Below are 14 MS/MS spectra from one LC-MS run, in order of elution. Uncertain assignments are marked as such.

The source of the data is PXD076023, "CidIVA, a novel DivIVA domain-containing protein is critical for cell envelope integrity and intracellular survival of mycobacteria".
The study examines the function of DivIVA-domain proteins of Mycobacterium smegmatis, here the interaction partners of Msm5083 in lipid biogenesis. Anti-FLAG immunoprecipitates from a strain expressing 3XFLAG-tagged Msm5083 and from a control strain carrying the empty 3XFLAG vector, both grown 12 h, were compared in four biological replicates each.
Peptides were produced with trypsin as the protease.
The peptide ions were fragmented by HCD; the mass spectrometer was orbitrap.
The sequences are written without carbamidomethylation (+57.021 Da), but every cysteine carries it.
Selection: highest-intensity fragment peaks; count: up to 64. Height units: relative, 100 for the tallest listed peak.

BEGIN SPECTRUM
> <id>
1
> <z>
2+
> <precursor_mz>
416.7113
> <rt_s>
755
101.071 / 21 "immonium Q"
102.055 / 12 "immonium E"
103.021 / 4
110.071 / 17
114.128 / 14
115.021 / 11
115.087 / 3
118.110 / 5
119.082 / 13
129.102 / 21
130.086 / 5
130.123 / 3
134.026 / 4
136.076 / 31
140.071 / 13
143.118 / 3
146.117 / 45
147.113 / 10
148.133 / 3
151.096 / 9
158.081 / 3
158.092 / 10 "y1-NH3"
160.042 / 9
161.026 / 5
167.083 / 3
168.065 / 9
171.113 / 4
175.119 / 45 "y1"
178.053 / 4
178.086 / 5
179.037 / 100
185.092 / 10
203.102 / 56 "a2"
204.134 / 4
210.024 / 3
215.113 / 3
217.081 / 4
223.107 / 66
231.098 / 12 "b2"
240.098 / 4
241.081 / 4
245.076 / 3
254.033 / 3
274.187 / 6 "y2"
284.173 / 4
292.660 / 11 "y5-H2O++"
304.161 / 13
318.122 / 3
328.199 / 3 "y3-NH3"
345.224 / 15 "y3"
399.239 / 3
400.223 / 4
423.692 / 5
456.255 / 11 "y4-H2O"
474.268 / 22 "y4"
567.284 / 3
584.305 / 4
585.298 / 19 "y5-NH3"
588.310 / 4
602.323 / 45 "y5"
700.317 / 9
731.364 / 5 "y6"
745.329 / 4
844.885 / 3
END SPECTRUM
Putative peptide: TEQEAVR
Match confidence: very high, 98%
Modified residues: none | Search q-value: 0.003 | Measured neutral mass: 831.408 Da

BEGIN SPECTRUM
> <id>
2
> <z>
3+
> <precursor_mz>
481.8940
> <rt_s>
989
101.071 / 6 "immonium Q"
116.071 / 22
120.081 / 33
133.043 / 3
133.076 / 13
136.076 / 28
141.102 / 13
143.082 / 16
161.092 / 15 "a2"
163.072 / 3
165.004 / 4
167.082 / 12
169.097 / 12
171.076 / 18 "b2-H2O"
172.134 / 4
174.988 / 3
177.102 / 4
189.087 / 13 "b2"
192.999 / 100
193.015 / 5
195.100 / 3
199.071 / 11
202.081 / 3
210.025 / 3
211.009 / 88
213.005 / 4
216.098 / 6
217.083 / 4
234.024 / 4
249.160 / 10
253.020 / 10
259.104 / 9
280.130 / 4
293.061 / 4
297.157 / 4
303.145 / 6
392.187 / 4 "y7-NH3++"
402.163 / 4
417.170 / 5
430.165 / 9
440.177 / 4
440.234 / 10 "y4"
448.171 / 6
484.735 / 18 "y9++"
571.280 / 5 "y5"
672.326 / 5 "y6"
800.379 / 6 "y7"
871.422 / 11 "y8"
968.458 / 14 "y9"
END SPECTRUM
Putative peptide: STDTAPAQTMHAGR
Match confidence: high, 95%
Modified residues: none | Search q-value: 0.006 | Measured neutral mass: 1442.660 Da

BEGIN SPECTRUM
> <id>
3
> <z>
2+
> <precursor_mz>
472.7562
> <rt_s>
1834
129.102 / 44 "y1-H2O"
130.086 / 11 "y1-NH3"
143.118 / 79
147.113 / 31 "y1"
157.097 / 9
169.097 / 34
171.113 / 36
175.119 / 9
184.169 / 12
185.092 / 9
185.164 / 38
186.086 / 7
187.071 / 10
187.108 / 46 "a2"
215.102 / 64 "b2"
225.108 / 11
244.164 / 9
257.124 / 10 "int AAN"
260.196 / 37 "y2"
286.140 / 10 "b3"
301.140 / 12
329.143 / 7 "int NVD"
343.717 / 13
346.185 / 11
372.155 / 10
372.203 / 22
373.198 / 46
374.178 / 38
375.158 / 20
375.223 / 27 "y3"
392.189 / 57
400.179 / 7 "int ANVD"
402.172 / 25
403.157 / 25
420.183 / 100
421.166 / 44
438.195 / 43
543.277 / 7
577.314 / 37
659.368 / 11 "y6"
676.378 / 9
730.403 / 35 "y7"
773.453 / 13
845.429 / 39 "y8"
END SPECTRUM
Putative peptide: VDAANVDLK
Match confidence: high, 85%
Modified residues: none | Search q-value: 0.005 | Measured neutral mass: 943.498 Da

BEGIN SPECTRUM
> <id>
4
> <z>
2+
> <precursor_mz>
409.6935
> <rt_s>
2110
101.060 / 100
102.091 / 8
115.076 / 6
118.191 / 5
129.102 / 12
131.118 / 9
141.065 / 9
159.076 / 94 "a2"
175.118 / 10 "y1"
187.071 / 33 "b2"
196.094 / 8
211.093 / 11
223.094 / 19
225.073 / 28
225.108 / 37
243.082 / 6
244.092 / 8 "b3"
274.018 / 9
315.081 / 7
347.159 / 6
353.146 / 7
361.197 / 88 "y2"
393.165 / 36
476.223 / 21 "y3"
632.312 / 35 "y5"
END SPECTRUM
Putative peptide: DAGVDWR
Match confidence: moderate, 75%
Measured neutral mass: 817.372 Da

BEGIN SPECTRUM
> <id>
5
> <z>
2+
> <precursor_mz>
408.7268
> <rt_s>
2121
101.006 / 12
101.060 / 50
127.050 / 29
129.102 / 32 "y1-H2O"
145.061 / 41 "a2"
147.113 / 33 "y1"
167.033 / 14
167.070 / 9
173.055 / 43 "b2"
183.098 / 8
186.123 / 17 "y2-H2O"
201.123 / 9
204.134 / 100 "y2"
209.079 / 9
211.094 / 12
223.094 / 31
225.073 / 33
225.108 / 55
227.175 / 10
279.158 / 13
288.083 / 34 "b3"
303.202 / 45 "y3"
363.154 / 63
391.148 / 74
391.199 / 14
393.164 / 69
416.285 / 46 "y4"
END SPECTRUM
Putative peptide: DGDILVGK
Match confidence: high, 90%
Modified residues: none | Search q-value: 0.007 | Measured neutral mass: 815.439 Da

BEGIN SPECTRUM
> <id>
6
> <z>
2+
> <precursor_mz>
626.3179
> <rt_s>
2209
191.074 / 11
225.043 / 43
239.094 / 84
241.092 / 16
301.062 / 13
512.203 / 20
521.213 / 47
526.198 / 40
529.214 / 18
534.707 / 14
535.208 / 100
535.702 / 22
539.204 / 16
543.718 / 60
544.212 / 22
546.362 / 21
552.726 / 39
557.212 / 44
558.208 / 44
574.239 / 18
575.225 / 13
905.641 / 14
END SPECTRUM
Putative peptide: none found
Measured neutral mass: 1250.621 Da

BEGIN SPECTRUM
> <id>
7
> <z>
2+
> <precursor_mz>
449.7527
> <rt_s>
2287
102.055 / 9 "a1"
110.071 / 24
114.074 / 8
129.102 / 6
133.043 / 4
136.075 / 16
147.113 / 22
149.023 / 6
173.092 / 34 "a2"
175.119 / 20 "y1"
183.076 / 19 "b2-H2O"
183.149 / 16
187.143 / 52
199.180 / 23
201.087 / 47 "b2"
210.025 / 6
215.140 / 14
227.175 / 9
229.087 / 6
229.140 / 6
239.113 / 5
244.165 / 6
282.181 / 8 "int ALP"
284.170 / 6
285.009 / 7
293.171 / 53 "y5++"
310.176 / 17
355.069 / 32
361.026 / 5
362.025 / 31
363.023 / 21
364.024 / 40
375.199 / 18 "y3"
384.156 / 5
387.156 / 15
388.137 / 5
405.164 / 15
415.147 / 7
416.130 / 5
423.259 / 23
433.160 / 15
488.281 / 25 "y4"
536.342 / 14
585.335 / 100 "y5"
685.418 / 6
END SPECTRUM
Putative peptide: EALPLAER
Match confidence: high, 85%
Modified residues: none | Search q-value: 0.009 | Measured neutral mass: 897.491 Da

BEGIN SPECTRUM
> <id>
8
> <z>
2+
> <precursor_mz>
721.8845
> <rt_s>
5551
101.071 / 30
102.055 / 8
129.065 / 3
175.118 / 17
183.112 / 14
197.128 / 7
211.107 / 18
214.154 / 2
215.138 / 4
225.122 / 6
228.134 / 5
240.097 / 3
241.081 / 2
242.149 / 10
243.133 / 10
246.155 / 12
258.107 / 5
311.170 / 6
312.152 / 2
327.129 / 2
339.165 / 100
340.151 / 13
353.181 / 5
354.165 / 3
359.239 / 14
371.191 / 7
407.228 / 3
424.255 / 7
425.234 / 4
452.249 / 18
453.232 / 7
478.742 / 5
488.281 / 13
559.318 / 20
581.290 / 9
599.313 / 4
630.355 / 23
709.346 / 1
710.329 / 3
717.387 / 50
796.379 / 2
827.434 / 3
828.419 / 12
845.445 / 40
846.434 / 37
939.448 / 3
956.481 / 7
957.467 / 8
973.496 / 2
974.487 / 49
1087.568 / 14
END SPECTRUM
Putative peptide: no reliable match
Measured neutral mass: 1441.754 Da

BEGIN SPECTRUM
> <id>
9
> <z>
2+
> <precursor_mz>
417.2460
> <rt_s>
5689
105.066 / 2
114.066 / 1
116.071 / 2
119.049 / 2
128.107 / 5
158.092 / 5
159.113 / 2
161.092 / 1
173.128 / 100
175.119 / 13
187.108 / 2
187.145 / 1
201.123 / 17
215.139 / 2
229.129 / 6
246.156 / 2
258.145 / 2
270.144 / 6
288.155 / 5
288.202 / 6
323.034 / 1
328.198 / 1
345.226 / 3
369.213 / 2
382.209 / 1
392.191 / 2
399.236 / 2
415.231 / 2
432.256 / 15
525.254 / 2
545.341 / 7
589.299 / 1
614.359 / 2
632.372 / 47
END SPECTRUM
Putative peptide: unassigned
Measured neutral mass: 832.477 Da

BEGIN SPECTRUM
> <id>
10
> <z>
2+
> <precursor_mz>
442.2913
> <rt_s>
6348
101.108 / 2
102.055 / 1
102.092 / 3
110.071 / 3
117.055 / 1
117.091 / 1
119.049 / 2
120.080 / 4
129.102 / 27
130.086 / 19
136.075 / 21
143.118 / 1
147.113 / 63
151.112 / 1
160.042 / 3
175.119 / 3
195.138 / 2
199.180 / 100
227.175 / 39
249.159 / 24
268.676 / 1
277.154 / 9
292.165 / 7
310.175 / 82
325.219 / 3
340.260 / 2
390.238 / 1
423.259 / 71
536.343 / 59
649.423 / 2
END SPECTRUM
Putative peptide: unassigned
Measured neutral mass: 882.568 Da

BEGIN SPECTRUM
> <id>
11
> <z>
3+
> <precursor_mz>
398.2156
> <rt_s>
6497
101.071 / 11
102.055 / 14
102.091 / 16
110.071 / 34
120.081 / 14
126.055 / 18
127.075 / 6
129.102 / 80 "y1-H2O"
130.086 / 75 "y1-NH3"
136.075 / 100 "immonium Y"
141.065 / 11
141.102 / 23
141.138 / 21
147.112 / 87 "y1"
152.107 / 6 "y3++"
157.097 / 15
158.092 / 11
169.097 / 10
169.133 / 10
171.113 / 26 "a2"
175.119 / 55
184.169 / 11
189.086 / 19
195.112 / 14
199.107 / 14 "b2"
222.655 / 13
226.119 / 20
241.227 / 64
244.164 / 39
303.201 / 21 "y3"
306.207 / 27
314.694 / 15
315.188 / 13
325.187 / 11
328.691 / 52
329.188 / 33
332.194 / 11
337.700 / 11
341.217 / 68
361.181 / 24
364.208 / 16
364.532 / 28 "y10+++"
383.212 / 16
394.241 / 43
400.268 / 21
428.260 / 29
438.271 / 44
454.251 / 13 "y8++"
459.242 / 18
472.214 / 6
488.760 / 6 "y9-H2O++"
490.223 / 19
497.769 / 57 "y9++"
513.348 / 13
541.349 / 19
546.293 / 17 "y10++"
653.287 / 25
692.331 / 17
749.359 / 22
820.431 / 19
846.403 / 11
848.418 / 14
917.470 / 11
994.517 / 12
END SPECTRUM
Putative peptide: TPSGYRLDGVK
Match confidence: high, 90%
Modified residues: none | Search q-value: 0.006 | Measured neutral mass: 1191.625 Da

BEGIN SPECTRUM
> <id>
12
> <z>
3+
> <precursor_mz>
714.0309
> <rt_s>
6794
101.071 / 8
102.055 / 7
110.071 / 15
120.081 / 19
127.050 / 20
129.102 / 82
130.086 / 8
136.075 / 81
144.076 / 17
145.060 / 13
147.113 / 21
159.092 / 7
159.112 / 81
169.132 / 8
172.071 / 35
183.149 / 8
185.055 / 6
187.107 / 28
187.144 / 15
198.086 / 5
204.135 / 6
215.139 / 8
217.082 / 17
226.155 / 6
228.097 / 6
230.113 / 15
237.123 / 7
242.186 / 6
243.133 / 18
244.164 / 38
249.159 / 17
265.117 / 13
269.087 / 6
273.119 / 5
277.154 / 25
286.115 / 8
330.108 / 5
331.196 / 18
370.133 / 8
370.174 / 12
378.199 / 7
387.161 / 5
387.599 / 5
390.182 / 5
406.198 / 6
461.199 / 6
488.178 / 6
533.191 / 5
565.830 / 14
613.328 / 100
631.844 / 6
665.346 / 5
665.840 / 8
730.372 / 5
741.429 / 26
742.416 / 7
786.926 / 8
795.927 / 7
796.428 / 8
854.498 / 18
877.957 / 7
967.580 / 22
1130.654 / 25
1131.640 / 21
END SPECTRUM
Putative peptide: unassigned
Measured neutral mass: 2139.071 Da

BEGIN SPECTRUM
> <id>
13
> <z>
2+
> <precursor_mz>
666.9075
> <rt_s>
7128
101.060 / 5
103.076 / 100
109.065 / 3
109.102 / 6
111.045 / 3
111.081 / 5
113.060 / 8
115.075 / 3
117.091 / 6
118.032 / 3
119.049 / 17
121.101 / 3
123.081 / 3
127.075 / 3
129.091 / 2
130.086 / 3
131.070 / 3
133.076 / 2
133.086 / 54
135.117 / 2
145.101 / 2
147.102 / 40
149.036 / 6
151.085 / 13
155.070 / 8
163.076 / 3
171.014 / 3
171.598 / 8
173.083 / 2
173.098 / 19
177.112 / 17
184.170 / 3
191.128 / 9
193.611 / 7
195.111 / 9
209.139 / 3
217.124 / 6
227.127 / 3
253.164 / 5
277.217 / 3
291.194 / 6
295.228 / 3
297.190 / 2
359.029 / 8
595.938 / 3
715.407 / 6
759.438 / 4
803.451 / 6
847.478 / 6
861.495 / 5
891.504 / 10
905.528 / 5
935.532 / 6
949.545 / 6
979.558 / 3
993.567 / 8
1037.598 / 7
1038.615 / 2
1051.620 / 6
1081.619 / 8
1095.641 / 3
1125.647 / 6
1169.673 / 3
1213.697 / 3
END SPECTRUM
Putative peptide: not identified
Measured neutral mass: 1331.800 Da

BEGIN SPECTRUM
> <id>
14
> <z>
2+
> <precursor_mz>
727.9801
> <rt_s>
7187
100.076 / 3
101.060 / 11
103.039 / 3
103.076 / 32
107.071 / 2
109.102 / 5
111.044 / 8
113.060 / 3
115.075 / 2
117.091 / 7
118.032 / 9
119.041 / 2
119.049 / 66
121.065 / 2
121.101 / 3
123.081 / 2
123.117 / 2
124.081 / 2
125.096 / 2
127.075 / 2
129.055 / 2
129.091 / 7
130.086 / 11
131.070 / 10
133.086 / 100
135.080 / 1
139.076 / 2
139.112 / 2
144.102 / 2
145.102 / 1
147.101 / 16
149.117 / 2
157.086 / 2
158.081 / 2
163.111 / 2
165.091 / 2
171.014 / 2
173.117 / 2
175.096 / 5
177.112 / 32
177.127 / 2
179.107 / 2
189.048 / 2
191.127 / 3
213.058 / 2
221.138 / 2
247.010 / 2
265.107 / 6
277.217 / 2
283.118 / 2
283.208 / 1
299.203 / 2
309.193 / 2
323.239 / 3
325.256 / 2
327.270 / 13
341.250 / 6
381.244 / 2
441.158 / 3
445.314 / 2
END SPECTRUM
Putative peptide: not identified
Measured neutral mass: 1453.946 Da